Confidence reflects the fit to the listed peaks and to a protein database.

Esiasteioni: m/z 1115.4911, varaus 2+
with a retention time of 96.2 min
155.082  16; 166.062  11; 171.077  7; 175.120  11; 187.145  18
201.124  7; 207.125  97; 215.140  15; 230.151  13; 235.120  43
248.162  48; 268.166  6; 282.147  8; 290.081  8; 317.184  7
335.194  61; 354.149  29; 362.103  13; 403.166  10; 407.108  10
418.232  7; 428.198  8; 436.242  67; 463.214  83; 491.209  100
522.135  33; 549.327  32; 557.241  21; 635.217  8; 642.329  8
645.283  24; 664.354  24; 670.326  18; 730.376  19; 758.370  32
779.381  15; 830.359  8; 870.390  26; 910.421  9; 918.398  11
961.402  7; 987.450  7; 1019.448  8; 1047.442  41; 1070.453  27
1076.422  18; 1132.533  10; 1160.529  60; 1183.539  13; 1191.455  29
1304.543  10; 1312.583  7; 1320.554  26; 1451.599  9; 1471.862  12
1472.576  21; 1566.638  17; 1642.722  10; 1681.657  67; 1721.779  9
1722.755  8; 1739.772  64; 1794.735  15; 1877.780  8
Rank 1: C(pyrocam)IPHPGIC(cam)EIC(cam)MDDITSTK
Match confidence: likely
Neutral mass: 2228.968 Da
Ion assignments: 155.082 [int PG]; 187.145 [int IT-CO]; 207.125 [int PH-CO]; 215.140 [int IT]; 230.151 [y2-H2O]; 235.120 [int PH]; 248.162 [y2]; 268.166 [int PGI]; 290.081 [int C(cam)E]; 317.184 [y3-H2O]; 335.194 [y3]; 354.149 [b3]; 362.103 [int MDD]; 403.166 [int IC(cam)E]; 407.108 [int C(cam)MD]; 418.232 [y4-H2O]; 428.198 [int PGIC(cam)]; 436.242 [y4]; 463.214 [a4]; 491.209 [b4]; 522.135 [int C(cam)MDD]; 549.327 [y5]; 557.241 [int PGIC(cam)E]; 645.283 [b6]; 664.354 [y6]; 670.326 [int PGIC(cam)EI]; 730.376 [a7]; 758.370 [b7]; 779.381 [y7]; 870.390 [y15^2]; 910.421 [y8]; 918.398 [b8]; 987.450 [y17^2]; 1019.448 [a9]; 1047.442 [b9]; 1070.453 [y9]; 1132.533 [a10]; 1160.529 [b10]; 1183.539 [y10]; 1312.583 [y11]; 1320.554 [b11]; 1451.599 [b12]; 1566.638 [b13]; 1642.722 [y14]; 1681.657 [b14]; 1722.755 [y15-NH3]; 1739.772 [y15]; 1794.735 [b15]; 1877.780 [b16-H2O]

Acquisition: The study covers Candidatus Kuenenia stuttgartensis and Candidatus Brocadia sapporoensis. The sample: material: enrichment culture biomass. The enzyme used for digestion was trypsin. The peptide ions were fragmented by HCD; the mass spectrometer was Q Exactive.